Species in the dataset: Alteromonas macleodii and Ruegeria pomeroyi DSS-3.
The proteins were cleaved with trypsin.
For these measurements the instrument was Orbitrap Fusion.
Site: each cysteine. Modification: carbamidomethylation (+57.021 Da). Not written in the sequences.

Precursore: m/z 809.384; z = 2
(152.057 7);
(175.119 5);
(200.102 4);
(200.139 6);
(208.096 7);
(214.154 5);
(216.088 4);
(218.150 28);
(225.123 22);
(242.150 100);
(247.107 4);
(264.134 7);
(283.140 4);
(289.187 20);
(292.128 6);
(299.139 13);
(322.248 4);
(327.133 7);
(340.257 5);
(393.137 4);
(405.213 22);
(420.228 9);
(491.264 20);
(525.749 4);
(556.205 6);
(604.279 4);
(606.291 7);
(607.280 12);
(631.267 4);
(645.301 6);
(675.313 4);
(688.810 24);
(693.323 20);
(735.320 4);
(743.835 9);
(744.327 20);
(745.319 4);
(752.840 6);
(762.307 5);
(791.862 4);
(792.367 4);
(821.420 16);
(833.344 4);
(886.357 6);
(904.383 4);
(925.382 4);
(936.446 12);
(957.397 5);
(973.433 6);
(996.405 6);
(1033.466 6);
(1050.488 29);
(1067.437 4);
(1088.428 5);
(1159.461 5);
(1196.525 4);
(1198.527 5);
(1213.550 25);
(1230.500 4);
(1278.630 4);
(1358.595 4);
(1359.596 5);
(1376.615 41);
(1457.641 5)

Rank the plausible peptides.
IQYYNDKSDAMAAK
P(correct): 99%
Runners-up: none in contention

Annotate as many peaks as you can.
m/z 200.139: y2-H2O
m/z 214.154: a2
m/z 218.150: y2
m/z 225.123: b2-NH3
m/z 242.150: b2
m/z 264.134: int(QY-CO)
m/z 289.187: y3
m/z 292.128: int(QY)
m/z 299.139: int(YY-CO)
m/z 327.133: int(YY)
m/z 393.137: int(YND)
m/z 405.213: b3
m/z 420.228: y4
m/z 491.264: y5
m/z 525.749: y10²⁺
m/z 556.205: int(YYND)
m/z 606.291: y6
m/z 607.280: y11²⁺
m/z 675.313: y7-H2O
m/z 688.810: y12²⁺
m/z 693.323: y7
m/z 743.835: y13-H2O²⁺
m/z 744.327: y13-NH3²⁺
m/z 752.840: y13²⁺
m/z 821.420: y8
m/z 936.446: y9
m/z 1033.466: y10-NH3
m/z 1050.488: y10
m/z 1196.525: y11-NH3
m/z 1198.527: b10
m/z 1213.550: y11
m/z 1358.595: y12-H2O
m/z 1359.596: y12-NH3
m/z 1376.615: y12

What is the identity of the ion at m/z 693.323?
The ion y7 gives the peak at m/z 693.323; it corresponds to the last 7 residues (SDAMAAK), charge 1+.

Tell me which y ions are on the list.
y2, y3, y4, y5, y6, y7, y8, y9, y10, y11, y12 and y13.

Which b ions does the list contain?
b2, b3 and b10.